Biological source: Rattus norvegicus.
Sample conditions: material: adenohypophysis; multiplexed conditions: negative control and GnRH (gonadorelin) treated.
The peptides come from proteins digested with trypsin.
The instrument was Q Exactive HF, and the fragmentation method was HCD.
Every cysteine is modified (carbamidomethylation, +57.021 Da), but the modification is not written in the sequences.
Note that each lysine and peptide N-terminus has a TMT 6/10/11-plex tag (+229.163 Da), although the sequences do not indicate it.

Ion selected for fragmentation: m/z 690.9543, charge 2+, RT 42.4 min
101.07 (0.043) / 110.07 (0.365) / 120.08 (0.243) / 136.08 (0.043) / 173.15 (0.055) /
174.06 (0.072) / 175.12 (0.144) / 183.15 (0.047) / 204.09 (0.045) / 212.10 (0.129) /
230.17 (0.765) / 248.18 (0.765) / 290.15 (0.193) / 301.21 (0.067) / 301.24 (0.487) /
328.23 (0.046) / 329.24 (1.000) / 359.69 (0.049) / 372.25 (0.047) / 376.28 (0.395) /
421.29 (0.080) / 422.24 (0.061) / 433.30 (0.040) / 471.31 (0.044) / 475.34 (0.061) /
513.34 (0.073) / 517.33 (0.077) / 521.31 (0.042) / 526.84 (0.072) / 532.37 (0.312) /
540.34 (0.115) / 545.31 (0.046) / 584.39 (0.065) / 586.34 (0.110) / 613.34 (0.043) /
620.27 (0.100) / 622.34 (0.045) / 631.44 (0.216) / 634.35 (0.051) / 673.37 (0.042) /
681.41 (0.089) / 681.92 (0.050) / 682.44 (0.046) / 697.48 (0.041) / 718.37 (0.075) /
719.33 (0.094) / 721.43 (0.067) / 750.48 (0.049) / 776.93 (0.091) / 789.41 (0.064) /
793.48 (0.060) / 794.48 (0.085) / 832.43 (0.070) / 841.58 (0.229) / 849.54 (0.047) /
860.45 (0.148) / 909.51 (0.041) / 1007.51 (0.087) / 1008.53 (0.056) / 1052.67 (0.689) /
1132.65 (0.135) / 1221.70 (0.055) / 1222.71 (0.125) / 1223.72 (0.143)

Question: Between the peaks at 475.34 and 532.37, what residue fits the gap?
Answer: Here the gap is 57.03, a match for glycine (G) with its residue mass of 57.02.

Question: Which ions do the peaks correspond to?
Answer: 376.28 is y1 +K, 475.34 is y2 +V, 532.37 is y3 +G, 631.44 is y4 +V, 841.58 is y6 +PI, 421.29 is y6^2, 1052.67 is y8 +PN, 526.84 is y8^2, 329.24 is b1 +V, 540.34 is b3 +PN, 750.48 is b5 +PI, 849.54 is b6 +V, 301.24 is a1, 682.44 is precursor-NH3^2, 212.10 is int. PN, 422.24 is int. PNPI, 521.31 is int. PNPIV, 230.17 is cleaved tag

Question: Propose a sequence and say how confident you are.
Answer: VPNPIVGVK 0.99

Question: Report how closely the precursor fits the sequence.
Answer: That is an error of +2.5 ppm, since the calculated m/z is 690.9526.

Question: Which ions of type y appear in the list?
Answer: y1, y2, y3, y4, y6 and y8.